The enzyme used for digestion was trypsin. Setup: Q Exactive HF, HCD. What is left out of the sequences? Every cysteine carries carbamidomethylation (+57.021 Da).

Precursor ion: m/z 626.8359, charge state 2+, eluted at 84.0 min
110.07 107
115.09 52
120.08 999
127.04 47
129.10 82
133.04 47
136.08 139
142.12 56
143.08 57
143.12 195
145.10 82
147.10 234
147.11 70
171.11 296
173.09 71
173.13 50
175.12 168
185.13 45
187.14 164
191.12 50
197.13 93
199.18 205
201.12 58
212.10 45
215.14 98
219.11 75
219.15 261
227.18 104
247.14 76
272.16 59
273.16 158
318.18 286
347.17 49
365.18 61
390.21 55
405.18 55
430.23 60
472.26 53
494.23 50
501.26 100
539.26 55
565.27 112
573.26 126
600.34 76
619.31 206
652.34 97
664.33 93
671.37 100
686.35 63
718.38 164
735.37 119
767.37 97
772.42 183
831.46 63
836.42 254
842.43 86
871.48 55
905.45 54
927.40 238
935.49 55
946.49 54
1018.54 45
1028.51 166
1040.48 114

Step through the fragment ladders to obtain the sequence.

The precursor has m/z 626.8359 and charge 2+, which gives a neutral mass of 1251.657 Da.

y ions: C-terminus first, starting mass water plus a proton (19.018):
y1 147.11: +128.09 = K
y3 365.18: +218.07 = possibly A + M(+15.99), or M + S (order not shown)
y4 494.23: +129.05 = E
y5 565.27: +71.04 = A
y6 664.33: +99.06 = V
y7 735.37: +71.04 = A
y8 836.42: +101.05 = T
y9 935.49: +99.07 = V
Subtract the last y ion from the whole peptide (MH+): 317.17 = residues left unassigned

b series | from N-terminus | start H+ (1.007):
b2 171.11: +170.10 = possibly A + V, or G + L/I (order not shown)
b3 318.18: +147.07 = F

Sequence with mass gaps: {170.10}FVTAVAE{218.07}K.

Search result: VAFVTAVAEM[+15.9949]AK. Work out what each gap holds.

The gap of 170.10 is VA, calculated 170.106.
The gap of 218.07 is M[+15.9949]A, calculated 218.073.
Total: 1251.653 Da calculated, 1251.657 Da from the precursor.

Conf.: firm
Annotation:
mz,ion
147.11,y1 +K
365.18,y3 +M[+15.9949]A
494.23,y4 +E
565.27,y5 +A
664.33,y6 +V
735.37,y7 +A
836.42,y8 +T
935.49,y9 +V
171.11,b2 +VA
318.18,b3 +F
129.10,y1-H2O
201.12,y2-NH3
430.23,y4-CH4SO
501.26,y5-CH4SO
600.34,y6-CH4SO
671.37,y7-CH4SO
772.42,y8-CH4SO
871.48,y9-CH4SO
143.12,a2
272.16,int. VTA
120.08,immonium F
Probable co-eluting peptide: LTICDLSYNR [z=2] - y1 175.12, b2 215.14, y4 539.26, y5 652.34, y6 767.37, y7 927.40, y8 1040.48